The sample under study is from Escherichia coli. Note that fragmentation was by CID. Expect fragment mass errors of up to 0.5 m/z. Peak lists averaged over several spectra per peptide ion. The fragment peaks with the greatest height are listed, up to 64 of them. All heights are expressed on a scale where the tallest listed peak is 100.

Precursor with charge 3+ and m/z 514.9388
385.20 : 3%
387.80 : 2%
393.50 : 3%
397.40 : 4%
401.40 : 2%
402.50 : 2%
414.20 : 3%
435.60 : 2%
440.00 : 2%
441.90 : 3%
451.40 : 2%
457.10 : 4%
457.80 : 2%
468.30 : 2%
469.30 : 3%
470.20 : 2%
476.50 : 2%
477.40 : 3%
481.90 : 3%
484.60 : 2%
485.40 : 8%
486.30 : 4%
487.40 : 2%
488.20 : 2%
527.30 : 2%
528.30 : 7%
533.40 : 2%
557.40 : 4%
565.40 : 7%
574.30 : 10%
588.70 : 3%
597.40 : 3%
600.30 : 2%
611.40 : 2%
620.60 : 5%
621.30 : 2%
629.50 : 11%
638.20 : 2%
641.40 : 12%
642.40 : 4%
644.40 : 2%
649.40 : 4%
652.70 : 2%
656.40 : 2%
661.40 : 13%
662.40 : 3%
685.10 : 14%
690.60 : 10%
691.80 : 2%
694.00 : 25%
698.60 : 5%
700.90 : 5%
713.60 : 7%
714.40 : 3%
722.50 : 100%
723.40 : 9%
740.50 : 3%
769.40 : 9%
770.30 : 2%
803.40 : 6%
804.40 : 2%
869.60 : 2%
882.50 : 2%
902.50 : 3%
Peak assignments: y4 (528.30), y5 (641.40), y6 (740.50), y10^2+ (629.50), y11^2+ (694.00), y12^2+ (722.50), b4 (414.20), b7 (803.40), b8 (902.50), y11-H2O^2+ (685.10), y5 M+1 (642.40), b7 M+1 (804.40)
Suggested sequence: VGEQLM(ox)EVLMLHK
Estimated probability: 99%
Other candidates: none found
Modifications: oxidation on M6
Matched intensity: 50%
Backbone bonds with an ion: 7 of 12
Source protein: Oligopeptide transport ATP-binding protein OppD (oppD, P76027)
Location: 123-135
Order taken from the database: L5-E7, M10-K13